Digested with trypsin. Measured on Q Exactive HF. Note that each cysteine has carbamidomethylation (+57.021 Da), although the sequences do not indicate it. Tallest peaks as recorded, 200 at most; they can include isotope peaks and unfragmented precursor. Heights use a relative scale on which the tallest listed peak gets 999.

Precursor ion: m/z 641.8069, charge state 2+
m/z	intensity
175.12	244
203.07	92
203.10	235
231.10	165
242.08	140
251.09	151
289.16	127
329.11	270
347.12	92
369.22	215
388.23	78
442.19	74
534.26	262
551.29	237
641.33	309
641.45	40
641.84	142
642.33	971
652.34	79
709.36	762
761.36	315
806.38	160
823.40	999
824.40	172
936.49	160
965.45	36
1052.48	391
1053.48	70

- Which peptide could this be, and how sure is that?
  DSGSLNGTYVNR (99%)

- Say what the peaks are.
  175.12 is y1; 289.16 is y2; 388.23 is y3; 551.29 is y4; 652.34 is y5; 709.36 is y6; 823.40 is y7; 936.49 is y8; 203.07 is b2; 347.12 is b4; 534.26 is y4-NH3; 806.38 is y7-NH3; 242.08 is b3-H2O; 329.11 is b4-H2O; 442.19 is b5-H2O; 824.40 is y7 13C

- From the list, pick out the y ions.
  y1, y2, y3, y4, y5, y6, y7 and y8.

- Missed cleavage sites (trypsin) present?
  Zero missed sites.

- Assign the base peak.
  The peak at m/z 823.40 comes from y7, that is, the last 7 residues (NGTYVNR), charge 1+.